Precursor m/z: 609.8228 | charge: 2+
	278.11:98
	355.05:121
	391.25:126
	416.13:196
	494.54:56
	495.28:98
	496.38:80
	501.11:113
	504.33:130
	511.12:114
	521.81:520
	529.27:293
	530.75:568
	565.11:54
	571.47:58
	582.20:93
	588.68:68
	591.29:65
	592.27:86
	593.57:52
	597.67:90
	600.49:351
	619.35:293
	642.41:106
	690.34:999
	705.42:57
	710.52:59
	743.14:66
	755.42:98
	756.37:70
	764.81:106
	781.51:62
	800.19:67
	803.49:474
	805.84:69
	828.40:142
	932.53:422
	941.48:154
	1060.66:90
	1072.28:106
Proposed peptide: SAQELADIIMK, 0.99
Chemical formula: C52H91N13O18S
Theoretical neutral mass: 1217.6326 Da
Mass error: -1.3 ppm
Bond coverage: 8 of 10
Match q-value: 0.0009
Neutral mass: 1217.631 Da
Annotation:
	278.11:98 y(2)
	355.05:121 none
	391.25:126 y(3)
	416.13:196 b(4)
	494.54:56 none
	495.28:98 none
	496.38:80 none
	501.11:113 none
	504.33:130 y(4)
	511.12:114 none
	521.81:520 y(9)-H2O(2+)
	529.27:293 b(5)
	530.75:568 y(9)(2+)
	565.11:54 none
	571.47:58 none
	582.20:93 b(6)-H2O
	588.68:68 none
	591.29:65 none
	592.27:86 none
	593.57:52 none
	597.67:90 none
	600.49:351 none
	619.35:293 y(5)
	642.41:106 none
	690.34:999 y(6)
	705.42:57 none
	710.52:59 none
	743.14:66 none
	755.42:98 none
	756.37:70 none
	764.81:106 none
	781.51:62 none
	800.19:67 none
	803.49:474 y(7)
	805.84:69 none
	828.40:142 b(8)
	932.53:422 y(8)
	941.48:154 b(9)
	1060.66:90 y(9)
	1072.28:106 none

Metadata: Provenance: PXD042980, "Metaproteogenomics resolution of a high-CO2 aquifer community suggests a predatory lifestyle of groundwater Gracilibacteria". The peptides result from digestion with trypsin. How were the spectra acquired? On LTQ Orbitrap Elite, using CID. MS2 resolution: low (0.5 m/z tolerance).